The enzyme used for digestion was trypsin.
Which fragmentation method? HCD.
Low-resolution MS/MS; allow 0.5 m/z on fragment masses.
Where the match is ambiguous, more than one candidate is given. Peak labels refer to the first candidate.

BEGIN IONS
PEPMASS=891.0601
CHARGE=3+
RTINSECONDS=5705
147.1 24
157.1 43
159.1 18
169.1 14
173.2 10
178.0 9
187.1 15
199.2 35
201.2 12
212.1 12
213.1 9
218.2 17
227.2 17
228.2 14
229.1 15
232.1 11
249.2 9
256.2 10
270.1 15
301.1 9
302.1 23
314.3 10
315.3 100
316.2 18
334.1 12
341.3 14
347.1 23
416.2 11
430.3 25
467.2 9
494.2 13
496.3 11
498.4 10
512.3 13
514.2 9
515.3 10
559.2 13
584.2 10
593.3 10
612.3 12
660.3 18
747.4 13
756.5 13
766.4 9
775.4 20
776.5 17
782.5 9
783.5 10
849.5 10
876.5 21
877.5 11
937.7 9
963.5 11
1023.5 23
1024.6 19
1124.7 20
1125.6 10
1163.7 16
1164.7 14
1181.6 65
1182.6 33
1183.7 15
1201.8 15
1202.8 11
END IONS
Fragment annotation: 315.3 y3; 1181.6 y11; 157.1 b1; 1182.6 y11 isotope; 430.3 y4; 147.1 y1; 1023.5 y9; 876.5 y8; 775.4 y7; 1124.7 y10; 1024.6 y9 isotope; 660.3 y6; 159.1 imm W; 218.2 y2; 270.1 b2; 1201.8 y21++; 512.3 y9++; 559.2 y5; 201.2 y2-NH3; 877.5 y8 isotope; 498.4 b4; 1125.6 y10 isotope
Proposed peptide: (carb)-LLNNWDVC(cam)ADM(ox)VGTFTDTEDPAK (confidence 0.75)
Observed mass: 2670.158 Da